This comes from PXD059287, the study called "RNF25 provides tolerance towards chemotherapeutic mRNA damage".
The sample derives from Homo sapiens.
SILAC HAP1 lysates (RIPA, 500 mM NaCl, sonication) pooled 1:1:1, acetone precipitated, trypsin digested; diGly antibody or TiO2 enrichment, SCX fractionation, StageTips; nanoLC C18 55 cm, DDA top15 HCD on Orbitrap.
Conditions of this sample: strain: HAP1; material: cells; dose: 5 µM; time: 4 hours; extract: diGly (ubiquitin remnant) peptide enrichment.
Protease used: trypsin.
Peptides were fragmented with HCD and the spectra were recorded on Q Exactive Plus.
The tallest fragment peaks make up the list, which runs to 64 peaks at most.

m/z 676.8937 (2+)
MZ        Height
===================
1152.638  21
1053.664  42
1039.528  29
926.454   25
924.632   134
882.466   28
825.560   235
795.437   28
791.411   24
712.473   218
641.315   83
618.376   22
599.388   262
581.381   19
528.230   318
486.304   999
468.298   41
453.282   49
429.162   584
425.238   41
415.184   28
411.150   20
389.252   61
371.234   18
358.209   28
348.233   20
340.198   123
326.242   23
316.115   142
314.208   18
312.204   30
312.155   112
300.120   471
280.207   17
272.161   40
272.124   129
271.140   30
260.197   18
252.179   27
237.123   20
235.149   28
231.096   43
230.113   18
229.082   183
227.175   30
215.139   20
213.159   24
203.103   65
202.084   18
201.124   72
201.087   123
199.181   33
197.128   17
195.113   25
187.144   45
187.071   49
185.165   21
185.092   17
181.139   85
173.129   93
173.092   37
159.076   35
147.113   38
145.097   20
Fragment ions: 147.113 -> y1, 389.252 -> y2, 486.304 -> y3, 599.388 -> y4, 712.473 -> y5, 825.560 -> y6, 924.632 -> y7, 1053.664 -> y8, 229.082 -> b2, 300.120 -> b3, 429.162 -> b4, 528.230 -> b5, 641.315 -> b6, 581.381 -> y4-H2O, 411.150 -> b4-H2O, 201.087 -> a2, 272.124 -> a3, 159.076 -> int. DA-CO, 185.165 -> int. VI-CO, 187.071 -> int. DA, 199.181 -> int. II-CO, 213.159 -> int. VI, 227.175 -> int. II, 312.204 -> int. PK[GG]-CO, 316.115 -> int. DAE, 326.242 -> int. VII, 340.198 -> int. PK[GG], 415.184 -> int. DAEV, 453.282 -> int. LPK[GG]
Interpretation: [Acetyl]-ADAEVIILPK[GG]K (confidence 95%)
Modified residues: acetylation on the N-terminus and a diglycine remnant of ubiquitin on K10 | Monoisotopic mass: 1351.7711 Da | Precursor mass error: +1.3 ppm | Matched intensity: 79% | Bond coverage: 9 of 10 | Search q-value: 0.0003 | Protein's organism: Homo sapiens | Neutral mass: 1351.773 Da